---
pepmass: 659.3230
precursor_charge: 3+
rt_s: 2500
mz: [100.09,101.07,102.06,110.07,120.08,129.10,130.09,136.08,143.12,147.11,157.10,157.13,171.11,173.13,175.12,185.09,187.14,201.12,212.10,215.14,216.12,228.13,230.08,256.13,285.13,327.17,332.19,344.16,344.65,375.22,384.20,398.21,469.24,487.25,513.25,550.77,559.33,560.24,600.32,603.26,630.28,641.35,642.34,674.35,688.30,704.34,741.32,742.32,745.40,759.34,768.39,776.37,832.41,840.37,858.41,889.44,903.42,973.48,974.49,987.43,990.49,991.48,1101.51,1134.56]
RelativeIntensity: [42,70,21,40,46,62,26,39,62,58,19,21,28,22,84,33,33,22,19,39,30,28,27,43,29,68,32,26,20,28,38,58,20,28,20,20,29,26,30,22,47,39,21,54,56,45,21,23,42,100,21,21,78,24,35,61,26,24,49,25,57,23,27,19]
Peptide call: SPM[Oxidation]VEQAVQTGSADNLNAK, probability 0.99
PTMs: oxidation on M3; Monoisotopic mass: 1974.9317 Da; Matched intensity: 42%; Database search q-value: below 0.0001; Source protein: Protein LSM14 homolog B (LSM14B, Q9BX40); Protein's organism: Homo sapiens; Stretches of unproven order: S1-P2, M3-E5, S12-A13, N15-L16, N17-A18
Explained peaks: immonium Q = 101.07, immonium E = 102.06, y1-H2O = 129.10, y1-NH3 = 130.09, y1 = 147.11, a2 = 157.10, b2 = 185.09, y2-NH3 = 201.12, y3 = 332.19, internal PM[Oxidation]V = 344.16, y11-H2O^2+ = 550.77, y5 = 559.33, b5 = 560.24, y12-H2O^2+ = 600.32, y6 = 674.35, b6 = 688.30, b7-H2O = 741.32, b7-NH3 = 742.32, b7 = 759.34, y8 = 832.41, b8 = 858.41, y9 = 889.44, y10 = 990.49, y11-NH3 = 1101.51

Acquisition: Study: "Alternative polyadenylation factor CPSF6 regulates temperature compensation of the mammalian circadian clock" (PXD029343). Derived from Homo sapiens. Proteins were subjected to digestion with trypsin. Instrument = Q Exactive HF; fragmentation = HCD.